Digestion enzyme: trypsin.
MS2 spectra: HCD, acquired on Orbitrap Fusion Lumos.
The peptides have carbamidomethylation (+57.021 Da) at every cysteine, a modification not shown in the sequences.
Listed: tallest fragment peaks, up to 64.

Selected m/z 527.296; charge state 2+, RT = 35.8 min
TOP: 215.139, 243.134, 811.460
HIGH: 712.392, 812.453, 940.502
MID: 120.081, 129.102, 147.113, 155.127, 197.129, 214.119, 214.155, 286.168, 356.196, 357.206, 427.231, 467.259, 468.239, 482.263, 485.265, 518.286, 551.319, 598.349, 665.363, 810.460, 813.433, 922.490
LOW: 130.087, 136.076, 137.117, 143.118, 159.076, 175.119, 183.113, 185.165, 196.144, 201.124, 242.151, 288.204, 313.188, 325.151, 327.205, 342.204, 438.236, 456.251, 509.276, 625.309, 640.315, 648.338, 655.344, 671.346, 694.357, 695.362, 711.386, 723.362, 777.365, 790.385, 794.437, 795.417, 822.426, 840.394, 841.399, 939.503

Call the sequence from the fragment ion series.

Charge 2+ and m/z 527.296 put the neutral mass of the precursor at 1052.577 Da.

y fragments, read from the C-terminus, starting with one water and one proton (19.018):
y1 155.127: +136.109 = K(+8.01)
y2 286.168: +131.041 = M
y3 357.206: +71.038 = A
y4 485.265: +128.059 = Q
y5 598.349: +113.084 = L/I
y6 712.392: +114.043 = N
y7 811.460: +99.068 = V
y8 940.502: +129.042 = E
Subtract the last y ion from the whole peptide (MH+): 113.08 = L/I

b ladder as read from the N-terminus, with a proton (1.007) as the base:
b2 243.134: +242.127 = possibly E + L/I, or K + N (order not shown)
b3 342.204: +99.070 = V
b4 456.251: +114.047 = N

It matches LEVNLQAMK[Label:13C(6)15N(2)], which is 1052.578 Da by calculation. The ladders do not distinguish L from I.

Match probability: 99%
Fragment matches: y1-H2O 137.117 | y1 155.127 | internal VN 214.119 | internal LQ-CO 214.155 | a2 215.139 | internal LQ 242.151 | b2 243.134 | y2 286.168 | internal LQA 313.188 | internal VNL 327.205 | b3 342.204 | internal NLQ 356.196 | y3 357.206 | internal NLQA 427.231 | b4-H2O 438.236 | b4 456.251 | y4-NH3 468.239 | y4 485.265 | b5-H2O 551.319 | y5 598.349 | y6-NH3 695.362 | y6 712.392 | y7-NH3 794.437 | y7 811.460 | y8-H2O 922.490 | y8 940.502